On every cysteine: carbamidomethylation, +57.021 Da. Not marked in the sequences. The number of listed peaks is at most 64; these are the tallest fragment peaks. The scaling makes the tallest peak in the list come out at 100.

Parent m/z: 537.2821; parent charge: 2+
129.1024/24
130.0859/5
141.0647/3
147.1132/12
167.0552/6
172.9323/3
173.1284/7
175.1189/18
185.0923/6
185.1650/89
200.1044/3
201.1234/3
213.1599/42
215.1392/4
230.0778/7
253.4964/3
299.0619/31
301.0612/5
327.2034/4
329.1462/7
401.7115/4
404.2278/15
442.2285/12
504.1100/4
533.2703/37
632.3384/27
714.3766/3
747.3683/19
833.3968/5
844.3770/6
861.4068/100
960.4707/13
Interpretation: IVNDVETQR - near certain, 99%
Monoisotopic mass: 1072.5513 Da; Intensity explained: 75%; Backbone bonds with an ion: 7 of 8; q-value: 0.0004; Source protein: Large ribosomal subunit protein mL52 (DDB_G0278195, Q54YK4); Measured neutral mass: 1072.550 Da; Order taken from the database: T7-Q8
Peak identities: 861.4068: y(7) | 185.1650: a(2) | 213.1599: b(2) | 533.2703: y(4) | 632.3384: y(5) | 747.3683: y(6) | 175.1189: y(1) | 404.2278: y(3) | 960.4707: y(8) | 442.2285: b(4) | 329.1462: VND internal | 230.0778: ND internal | 844.3770: y(7)-NH3 | 327.2034: b(3)

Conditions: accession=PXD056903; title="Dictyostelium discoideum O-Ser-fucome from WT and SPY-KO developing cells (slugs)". organism=Dictyostelium discoideum. Anti-FOS antibody bead immunoprecipitation from CHAPS lysate, elution with methylfucoside in urea, reduction, alkylation, LysC/trypsin digestion, C18 cleanup; nanoLC 75 min gradient, Q Exactive Plus, stepped HCD, top 20. Recorded for this sample: strain: AX3; genotype: wild type; treatment: immunoprecipitation with anti-O-Ser-fucose antibody; extract: anti-FOS immunoprecipitate. Protease used: trypsin. The instrument was Q Exactive Plus, and the fragmentation method was HCD.